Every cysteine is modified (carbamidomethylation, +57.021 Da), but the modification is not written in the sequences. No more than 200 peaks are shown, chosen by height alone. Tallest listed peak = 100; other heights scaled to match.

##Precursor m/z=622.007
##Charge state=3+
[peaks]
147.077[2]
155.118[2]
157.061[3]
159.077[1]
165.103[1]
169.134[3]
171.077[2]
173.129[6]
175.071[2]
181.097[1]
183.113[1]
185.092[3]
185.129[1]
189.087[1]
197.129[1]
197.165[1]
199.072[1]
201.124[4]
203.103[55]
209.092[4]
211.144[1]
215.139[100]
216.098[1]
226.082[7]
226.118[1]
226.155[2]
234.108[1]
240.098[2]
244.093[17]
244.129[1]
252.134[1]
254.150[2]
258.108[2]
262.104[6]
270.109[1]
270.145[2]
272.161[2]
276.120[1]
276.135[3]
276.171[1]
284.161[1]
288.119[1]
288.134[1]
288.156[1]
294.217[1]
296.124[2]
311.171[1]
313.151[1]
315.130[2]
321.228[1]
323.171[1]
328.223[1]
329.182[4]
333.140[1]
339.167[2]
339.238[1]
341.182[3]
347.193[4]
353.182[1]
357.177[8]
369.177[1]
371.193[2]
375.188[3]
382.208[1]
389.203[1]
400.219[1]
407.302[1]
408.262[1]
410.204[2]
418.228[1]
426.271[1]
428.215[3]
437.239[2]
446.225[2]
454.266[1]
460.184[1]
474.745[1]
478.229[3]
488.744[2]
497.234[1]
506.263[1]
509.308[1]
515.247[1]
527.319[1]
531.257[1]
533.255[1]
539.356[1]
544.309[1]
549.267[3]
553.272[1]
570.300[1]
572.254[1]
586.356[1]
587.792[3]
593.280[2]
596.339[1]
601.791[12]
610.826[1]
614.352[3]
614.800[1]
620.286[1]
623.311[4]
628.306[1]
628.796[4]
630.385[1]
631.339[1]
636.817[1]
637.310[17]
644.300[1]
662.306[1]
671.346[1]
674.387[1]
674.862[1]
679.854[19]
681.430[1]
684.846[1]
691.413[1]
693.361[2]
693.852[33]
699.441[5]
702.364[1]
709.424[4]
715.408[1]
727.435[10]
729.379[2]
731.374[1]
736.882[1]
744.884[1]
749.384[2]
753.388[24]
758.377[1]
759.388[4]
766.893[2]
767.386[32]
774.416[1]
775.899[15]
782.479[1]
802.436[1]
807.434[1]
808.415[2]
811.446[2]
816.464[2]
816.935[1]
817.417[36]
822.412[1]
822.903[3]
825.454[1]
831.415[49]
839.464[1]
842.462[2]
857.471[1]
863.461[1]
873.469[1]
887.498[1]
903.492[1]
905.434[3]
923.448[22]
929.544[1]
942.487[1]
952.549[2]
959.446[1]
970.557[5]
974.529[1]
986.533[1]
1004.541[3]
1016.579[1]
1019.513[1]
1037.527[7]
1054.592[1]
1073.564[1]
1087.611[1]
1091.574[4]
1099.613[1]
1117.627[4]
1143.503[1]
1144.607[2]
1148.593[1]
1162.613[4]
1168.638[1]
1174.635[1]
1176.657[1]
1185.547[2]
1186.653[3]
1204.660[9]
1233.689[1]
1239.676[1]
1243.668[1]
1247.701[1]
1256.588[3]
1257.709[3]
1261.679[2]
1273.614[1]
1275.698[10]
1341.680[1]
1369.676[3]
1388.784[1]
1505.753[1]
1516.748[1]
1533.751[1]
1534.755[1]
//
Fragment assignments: 147.08: a2; 157.06: b2-H2O; 175.07: b2; 197.13: y2-H2O; 215.14: y2; 234.11: a3; 244.09: b3-H2O; 254.15: int(SIA-H2O); 258.11: int(STS-H2O); 262.10: b3; 270.15: int(SSI-H2O); 272.16: int(SIA); 276.12: int(STS); 288.16: int(SSI); 328.22: y3; 339.24: int(PKI); 341.18: int(KDP); 347.19: a4; 357.18: b4-H2O; 375.19: b4; 389.20: int(ISTS); 418.23: a5; 426.27: int(PKIS); 428.22: b5-H2O; 446.23: b5; 454.27: int(DPKI); 478.23: int(SFKD); 515.25: b6-H2O; 527.32: int(PKIST); 533.26: b6; 614.35: int(PKISTS); 631.34: b12^2; 674.86: b13^2; 808.42: b8; 816.94: b16-NH3^2; 905.43: b9-H2O; 923.45: b9; 1148.59: b11; 1233.69: a12; 1243.67: b12-H2O; 1261.68: b12
Candidate: SSSIASFKDPKISTSLPV 99%
PTMs: none
Calculated mass: 1862.9989 Da
From protein: Plastin-2 (Lcp1, Q61233)
Taxon: Mus musculus
Stretches of unproven order: F7-K8, P10-K11, T14-S15, P17-V18

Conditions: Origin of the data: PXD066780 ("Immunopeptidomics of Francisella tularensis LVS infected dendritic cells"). The peptides under study were measured in the absence of a protease digestion step. Instrument of acquisition: Q Exactive.